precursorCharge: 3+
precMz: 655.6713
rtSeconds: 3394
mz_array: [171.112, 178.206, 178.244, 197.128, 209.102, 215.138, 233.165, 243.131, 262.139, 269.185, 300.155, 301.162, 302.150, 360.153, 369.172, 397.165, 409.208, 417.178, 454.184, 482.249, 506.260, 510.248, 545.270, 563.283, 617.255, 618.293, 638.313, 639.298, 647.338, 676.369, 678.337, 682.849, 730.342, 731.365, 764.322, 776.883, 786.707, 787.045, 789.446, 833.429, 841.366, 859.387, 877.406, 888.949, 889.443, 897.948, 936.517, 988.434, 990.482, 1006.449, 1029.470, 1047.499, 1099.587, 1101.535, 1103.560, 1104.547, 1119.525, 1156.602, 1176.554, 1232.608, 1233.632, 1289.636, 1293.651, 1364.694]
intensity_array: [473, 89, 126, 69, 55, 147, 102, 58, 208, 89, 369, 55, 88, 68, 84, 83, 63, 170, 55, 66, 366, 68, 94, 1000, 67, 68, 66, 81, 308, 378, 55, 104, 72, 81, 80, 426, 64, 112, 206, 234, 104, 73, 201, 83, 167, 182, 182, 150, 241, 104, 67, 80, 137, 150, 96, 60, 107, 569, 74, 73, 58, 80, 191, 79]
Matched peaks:
- b2, 171.112
- AH internal, 209.102
- LE-CO internal, 215.138
- LE internal, 243.131
- y2, 262.139
- b3, 300.155
- GPF internal, 302.150
- PFD internal, 360.153
- GMAH internal, 397.165
- y3, 409.208
- GPFD internal, 417.178
- y4, 506.260
- y5-H2O, 545.270
- y5, 563.283
- y11^2, 647.338
- y6, 676.369
- y12^2, 682.849
- y14^2, 776.883
- y7, 789.446
- y15^2, 833.429
- y16-H2O^2, 888.949
- y16-NH3^2, 889.443
- y16^2, 897.948
- y8, 936.517
- b10, 1029.470
- y9, 1099.587
- y10, 1156.602
- b11, 1176.554
- b12, 1289.636
- y11, 1293.651
- y12, 1364.694
Sequence: GLEIGMAHGYFLIGPFDK
Probability: 99%
Modified residues: none | Theoretical neutral mass: 1963.9866 Da | Measured neutral mass: 1963.992 Da | Order taken from the database: G1-L2, G5-M6, D17-K18

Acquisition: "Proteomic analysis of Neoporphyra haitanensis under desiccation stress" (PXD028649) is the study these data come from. Taxon: Pyropia haitanensis. The sample: material: thalli; treatment: desiccation to 5% relative water content. The proteins were cleaved with trypsin. How were the spectra acquired? On Orbitrap Fusion Lumos, using HCD.